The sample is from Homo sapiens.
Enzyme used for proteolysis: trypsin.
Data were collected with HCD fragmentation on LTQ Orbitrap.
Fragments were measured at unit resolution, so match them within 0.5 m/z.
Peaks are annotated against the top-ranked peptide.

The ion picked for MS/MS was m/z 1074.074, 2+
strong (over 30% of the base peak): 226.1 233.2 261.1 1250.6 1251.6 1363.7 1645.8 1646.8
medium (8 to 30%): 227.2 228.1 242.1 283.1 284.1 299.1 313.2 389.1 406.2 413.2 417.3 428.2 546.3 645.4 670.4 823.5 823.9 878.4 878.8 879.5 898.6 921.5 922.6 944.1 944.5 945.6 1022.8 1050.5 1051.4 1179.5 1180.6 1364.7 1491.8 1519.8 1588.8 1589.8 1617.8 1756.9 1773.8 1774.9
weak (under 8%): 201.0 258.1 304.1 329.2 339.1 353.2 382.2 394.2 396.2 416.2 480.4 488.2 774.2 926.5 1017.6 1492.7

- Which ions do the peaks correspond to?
  304.1 (y2), 417.3 (y3), 546.3 (y4), 645.4 (y5), 774.2 (y6), 921.5 (y7), 1050.5 (y8), 1179.5 (y9), 1250.6 (y10), 1363.7 (y11), 1491.8 (y12), 1588.8 (y13), 1645.8 (y14), 823.5 (y14²⁺), 1773.8 (y15), 944.1 (y16²⁺), 1017.6 (y17²⁺), 261.1 (b2), 1756.9 (y15-NH3), 879.5 (b8-H2O), 233.2 (a2), 922.6 (y7+i), 1180.6 (y9+i), 1251.6 (y10+i), 1364.7 (y11+i), 1492.7 (y12+i), 1589.8 (y13+i), 1646.8 (y14+i), 1774.9 (y15+i)

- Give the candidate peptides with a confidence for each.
  LFLQGPKIAEEFEVELER
Match probability: 99%
Could also be: none in contention

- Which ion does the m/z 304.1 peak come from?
  m/z 304.1 = y2; the last 2 residues (ER), charge 1+.